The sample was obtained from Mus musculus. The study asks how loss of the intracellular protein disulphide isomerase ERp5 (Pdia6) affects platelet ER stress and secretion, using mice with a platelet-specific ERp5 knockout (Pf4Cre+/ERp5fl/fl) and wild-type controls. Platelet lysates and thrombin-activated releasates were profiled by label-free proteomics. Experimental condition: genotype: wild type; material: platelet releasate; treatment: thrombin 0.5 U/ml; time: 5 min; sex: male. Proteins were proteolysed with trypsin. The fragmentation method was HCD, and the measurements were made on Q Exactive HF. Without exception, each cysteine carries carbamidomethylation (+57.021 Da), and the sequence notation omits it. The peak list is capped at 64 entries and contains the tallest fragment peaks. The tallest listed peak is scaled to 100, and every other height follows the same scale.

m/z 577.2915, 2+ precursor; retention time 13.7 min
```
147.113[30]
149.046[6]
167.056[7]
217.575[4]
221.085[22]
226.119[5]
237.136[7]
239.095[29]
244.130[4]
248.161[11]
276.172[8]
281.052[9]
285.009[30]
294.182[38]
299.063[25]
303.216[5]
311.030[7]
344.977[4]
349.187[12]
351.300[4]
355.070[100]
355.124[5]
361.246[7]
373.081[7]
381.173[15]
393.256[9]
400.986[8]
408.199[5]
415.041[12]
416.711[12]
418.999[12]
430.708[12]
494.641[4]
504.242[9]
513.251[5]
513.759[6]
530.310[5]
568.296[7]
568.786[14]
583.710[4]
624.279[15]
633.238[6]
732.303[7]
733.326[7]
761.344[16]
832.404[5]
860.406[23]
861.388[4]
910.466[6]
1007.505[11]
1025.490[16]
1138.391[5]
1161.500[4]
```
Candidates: {"KDNEHHVFK": "99%"}
Modified residues: none
Formula: C51H76N16O15
Theoretical neutral mass: 1152.5676 Da
Intensity explained: 36%
Bonds covered: 6 of 8
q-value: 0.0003
Neutral mass: 1152.568 Da
Marked peaks: 147.113 [y1], 226.119 [b2-H2O], 244.130 [b2], 276.172 [y2-H2O], 294.182 [y2], 381.173 [b6++], 393.256 [y3], 430.708 [b7++], 504.242 [b8++], 513.251 [y8++], 530.310 [y4], 568.296 [p-H2O++], 568.786 [p-NH3++], 624.279 [b5], 761.344 [b6], 860.406 [b7], 910.466 [y7], 1025.490 [y8]